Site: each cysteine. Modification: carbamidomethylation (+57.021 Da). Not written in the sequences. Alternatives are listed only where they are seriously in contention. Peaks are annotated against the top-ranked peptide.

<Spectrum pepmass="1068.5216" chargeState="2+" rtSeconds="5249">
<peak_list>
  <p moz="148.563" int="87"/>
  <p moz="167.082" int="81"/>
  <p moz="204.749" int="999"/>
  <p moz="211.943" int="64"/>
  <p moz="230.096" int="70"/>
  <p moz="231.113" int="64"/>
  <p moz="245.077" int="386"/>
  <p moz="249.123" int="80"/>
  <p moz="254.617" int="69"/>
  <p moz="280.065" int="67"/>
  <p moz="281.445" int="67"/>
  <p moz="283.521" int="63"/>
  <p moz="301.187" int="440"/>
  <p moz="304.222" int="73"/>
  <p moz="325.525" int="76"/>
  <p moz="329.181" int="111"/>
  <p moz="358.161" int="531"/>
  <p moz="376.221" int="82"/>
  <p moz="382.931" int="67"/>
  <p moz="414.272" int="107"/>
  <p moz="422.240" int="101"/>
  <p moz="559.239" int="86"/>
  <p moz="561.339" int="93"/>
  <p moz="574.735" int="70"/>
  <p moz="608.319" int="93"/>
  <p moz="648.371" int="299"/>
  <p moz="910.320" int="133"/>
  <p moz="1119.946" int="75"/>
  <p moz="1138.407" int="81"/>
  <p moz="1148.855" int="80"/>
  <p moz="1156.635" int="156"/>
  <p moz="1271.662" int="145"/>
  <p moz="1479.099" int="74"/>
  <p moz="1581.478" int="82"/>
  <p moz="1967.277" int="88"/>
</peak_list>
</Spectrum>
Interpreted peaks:
* 301.187 = y3 +GPK
* 414.272 = y4 +I
* 561.339 = y5 +F
* 648.371 = y6 +S
* 1156.635 = y11
* 1271.662 = y12 +D
* 245.077 = b2 +DE
* 358.161 = b3 +L
* 231.113 = internal FT-H2O
* 249.123 = internal FT
* 422.240 = internal PPQV
Candidates, best first:
1. DELFTMQDSPPQVSFIGPK 90%
Formula: C96H146N22O31S
Calculated monoisotopic mass: 2135.0245 Da
Intensity explained: 46%
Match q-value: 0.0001

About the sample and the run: The digesting enzyme was trypsin. Mass spectrometer used: Q Exactive.